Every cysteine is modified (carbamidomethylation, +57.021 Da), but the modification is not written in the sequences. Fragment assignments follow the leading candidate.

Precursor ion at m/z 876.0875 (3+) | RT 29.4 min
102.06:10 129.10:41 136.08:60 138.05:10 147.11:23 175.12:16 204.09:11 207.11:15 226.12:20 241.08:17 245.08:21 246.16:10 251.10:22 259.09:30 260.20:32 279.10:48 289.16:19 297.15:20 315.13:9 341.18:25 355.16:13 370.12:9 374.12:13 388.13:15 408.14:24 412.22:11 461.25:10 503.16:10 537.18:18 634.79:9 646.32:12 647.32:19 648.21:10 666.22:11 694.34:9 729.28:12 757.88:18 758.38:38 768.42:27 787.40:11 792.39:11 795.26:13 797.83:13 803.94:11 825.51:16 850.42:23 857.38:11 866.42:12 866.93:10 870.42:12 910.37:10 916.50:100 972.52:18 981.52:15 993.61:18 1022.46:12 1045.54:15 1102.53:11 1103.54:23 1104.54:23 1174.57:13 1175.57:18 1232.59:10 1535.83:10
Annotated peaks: y1 +K (147.11); y2 +I (260.20); y7 (825.51); y9 +PA (993.61); y14 (1535.83); y14^2+ (768.42); y15^2+ +A (803.94); y17^2+ +PQ (916.50); y19^2+ +EE (1045.54); y21^2+ +EE (1174.57); b2 +YD (279.10); b3 +E (408.14); b4 +E (537.18); b5 +E (666.22); b6 +E (795.26); y1-H2O (129.10); b5-H2O (648.21); a2 (251.10); int. PQ (226.12); int. EE-H2O (241.08); int. DE (245.08); int. EE (259.09); int. PQA (297.15); int. EPQ (355.16); int. EEE-H2O (370.12); int. DEE (374.12); int. EEE (388.13); int. DEEE (503.16); imm E (102.06); imm Y (136.08)
Matches:
#1 YDEEEEPQAPQESTPAPPKKDIK	very high
Modifications: none
Theoretical neutral mass: 2625.2446 Da
Bonds covered: 11 of 22

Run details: This one is from Homo sapiens. Sample conditions: method: strong cation exchange fractionation; extract: strong cation exchange peptide fraction; fraction: SCX fraction 3. Peptide fragmentation: HCD.